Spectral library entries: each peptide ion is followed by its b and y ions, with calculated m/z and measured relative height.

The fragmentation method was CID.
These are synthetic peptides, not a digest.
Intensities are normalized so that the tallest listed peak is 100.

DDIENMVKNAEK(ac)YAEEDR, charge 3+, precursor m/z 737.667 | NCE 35
290.146(5) [y2] 310.138(2) [y5++] 344.145(3) [b3] 391.669(2) [y6++] 419.188(12) [y3] 473.188(2) [b4] 476.722(4) [y7++] 530.242(9) [b9++]
541.243(7) [y8++] 548.231(44) [y4] 565.761(7) [b10++] 576.762(2) [y9++] 587.231(4) [b5] 619.268(35) [y5] 630.282(10) [b11++] 633.784(4) [y10++]
697.831(10) [y11++] 715.335(100) [b12++] 718.271(33) [b6] 747.365(5) [y12++] 782.332(40) [y6] 796.867(47) [b13++] 812.885(6) [y13++] 817.340(6) [b7]
832.385(42) [b14++] 869.907(5) [y14++] 896.907(15) [b15++] 934.428(13) [y15++] 945.435(3) [b8] 952.437(11) [y7] 961.428(17) [b16++] 990.970(5) [y16++]
1018.941(15) [b17++] 1048.484(2) [y17++] 1059.478(2) [b9] 1081.480(5) [y8] 1130.515(5) [b10] 1259.557(6) [b11] 1429.663(3) [b12] 1592.726(1) [b13]

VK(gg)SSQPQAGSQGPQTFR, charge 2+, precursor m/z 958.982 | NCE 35
342.214(4) [b2] 423.235(3) [y3] 429.246(4) [b3] 499.257(2) [b9++] 516.278(2) [b4] 637.318(3) [y12++] 644.336(27) [b5] 648.346(9) [y5]
701.347(1) [y13++] 705.368(24) [y6] 741.389(1) [b6] 788.379(2) [y15++] 833.426(7) [y7] 869.448(11) [b7] 909.448(7) [y16++] 920.458(7) [y8]
940.485(22) [b8] 977.480(27) [y9] 997.506(3) [b9] 1048.517(14) [y10] 1084.538(4) [b10] 1176.576(4) [y11] 1212.597(11) [b11] 1269.618(3) [b12]
1273.628(100) [y12] 1401.687(6) [y13] 1488.719(10) [y14] 1494.729(2) [b14] 1575.751(19) [y15] 1595.777(2) [b15] 1742.846(4) [b16]

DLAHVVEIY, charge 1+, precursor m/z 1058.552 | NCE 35
437.214(9) [b4] 536.283(27) [b5] 635.351(22) [b6] 759.404(4) [y6] 764.394(53) [b7] 830.441(1) [y7] 877.478(100) [b8] 943.525(1) [y8]

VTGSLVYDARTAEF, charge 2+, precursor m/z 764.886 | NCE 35
295.129(5) [y2] 345.177(2) [b4] 366.166(1) [y3] 458.261(17) [b5] 467.214(6) [y4] 557.329(20) [b6] 582.306(6) [b11++] 617.825(9) [b12++]
623.315(20) [y5] 664.828(5) [y12++] 682.346(92) [b13++] 694.352(22) [y6] 715.352(3) [y13++] 720.393(9) [b7] 809.379(30) [y7] 835.420(9) [b8]
906.457(12) [b9] 972.442(100) [y8] 1062.558(25) [b10] 1071.510(48) [y9] 1163.605(8) [b11] 1184.595(9) [y10] 1234.643(30) [b12] 1271.627(2) [y11]
1328.648(8) [y12] 1363.685(2) [b13]

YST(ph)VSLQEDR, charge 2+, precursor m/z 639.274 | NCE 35
251.103(4) [b2] 290.146(4) [y2] 419.188(7) [y3] 432.117(8) [b3] 514.226(2) [y8++] 531.185(8) [b4] 547.247(13) [y4] 557.742(2) [y9++]
618.217(6) [b5] 660.331(13) [y5] 747.363(100) [y6] 846.432(13) [y7] 1027.446(5) [y8] 1103.429(2) [b9] 1114.478(1) [y9]

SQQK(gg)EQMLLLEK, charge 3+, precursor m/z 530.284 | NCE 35
216.098(18) [b2] 276.155(11) [y2] 293.651(8) [b4++] 344.156(16) [b3] 358.172(19) [b5++] 373.728(15) [y6++] 389.239(42) [y3] 422.201(55) [b6++]
437.757(17) [y7++] 487.722(39) [b7++] 502.324(100) [y4] 544.264(20) [b8++] 586.294(17) [b4] 600.806(27) [b9++] 615.408(94) [y5] 623.347(27) [y9++]
657.348(25) [b10++] 687.376(52) [y10++] 715.337(20) [b5] 721.869(17) [b11++] 746.448(77) [y6] 843.396(8) [b6] 874.507(20) [y7] 974.436(2) [b7]
1003.549(2) [y8]

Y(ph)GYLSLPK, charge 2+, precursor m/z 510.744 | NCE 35
244.166(80) [y2] 301.058(8) [b2] 357.250(36) [y3] 444.282(100) [y4] 464.122(56) [b3] 557.366(65) [y5] 577.206(40) [b4] 664.238(8) [b5]
720.429(18) [y6] 777.322(59) [b6] 874.375(6) [b7]

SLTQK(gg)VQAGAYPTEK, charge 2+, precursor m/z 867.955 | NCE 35
276.155(2) [y2] 302.171(2) [b3] 377.203(4) [y3] 430.230(3) [b4] 474.256(99) [y4] 631.330(1) [b11++] 637.319(52) [y5] 653.344(11) [y11++]
672.367(21) [b5] 708.356(35) [y6] 717.373(13) [y12++] 765.378(70) [y7] 767.897(72) [y13++] 771.436(45) [b6] 794.902(3) [b14++] 824.439(5) [y14++]
836.415(61) [y8] 899.495(20) [b7] 964.473(65) [y9] 970.532(26) [b8] 1027.553(8) [b9] 1063.542(71) [y10] 1098.590(34) [b10] 1261.654(100) [b11]
1305.680(23) [y11] 1358.706(2) [b12] 1433.738(2) [y12] 1459.754(3) [b13] 1534.786(2) [y13] 1588.797(6) [b14]